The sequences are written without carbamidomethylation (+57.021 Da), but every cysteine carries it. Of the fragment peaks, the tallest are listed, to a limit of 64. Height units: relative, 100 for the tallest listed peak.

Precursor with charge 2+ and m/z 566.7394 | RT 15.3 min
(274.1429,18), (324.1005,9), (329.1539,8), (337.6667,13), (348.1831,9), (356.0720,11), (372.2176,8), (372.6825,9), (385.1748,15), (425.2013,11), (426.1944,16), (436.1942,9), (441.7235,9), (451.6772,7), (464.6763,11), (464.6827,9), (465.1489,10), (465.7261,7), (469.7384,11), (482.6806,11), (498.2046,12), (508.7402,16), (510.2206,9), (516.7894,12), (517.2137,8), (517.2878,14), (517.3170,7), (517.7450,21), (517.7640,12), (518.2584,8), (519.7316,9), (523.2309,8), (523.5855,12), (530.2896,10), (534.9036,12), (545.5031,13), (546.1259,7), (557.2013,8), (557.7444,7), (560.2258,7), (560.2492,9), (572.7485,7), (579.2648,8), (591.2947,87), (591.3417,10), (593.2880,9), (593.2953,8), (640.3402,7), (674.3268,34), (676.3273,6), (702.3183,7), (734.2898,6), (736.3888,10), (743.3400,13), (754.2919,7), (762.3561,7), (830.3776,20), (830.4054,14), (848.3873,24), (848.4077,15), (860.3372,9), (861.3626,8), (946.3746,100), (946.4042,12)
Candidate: SVSST[Phospho]PTMSR
Certainty: 0.95
Competing matches: none in contention
Theoretical neutral mass: 1131.4631 Da | Error: +1.0 ppm | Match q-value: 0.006 | Protein: TATA element modulatory factor (TMF1, P82094) | Protein positions: 925-934 | Organism: Homo sapiens | Neutral mass: 1131.464 Da | Order not fixed by the main ion series: S4-T5, P6-R10
Peaks accounted for:
* 591.2947 = y5
* 946.3746 = y8
* 523.2309 = y9++
* 274.1429 = b3
* 674.3268 = y6-H3PO4
* 754.2919 = y6-H2O
* 337.6667 = y6-H3PO4++
* 848.3873 = y8-H3PO4
* 464.6827 = y8-H2O++
* 517.7450 = precursor-H3PO4++
* 557.7444 = precursor-H2O++

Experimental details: This one is from Homo sapiens. Recorded for this sample: strain: HEK293T; material: cell lysate; extract: TiO2 phosphopeptide enrichment; genotype: GFP only (control). Digestion: trypsin.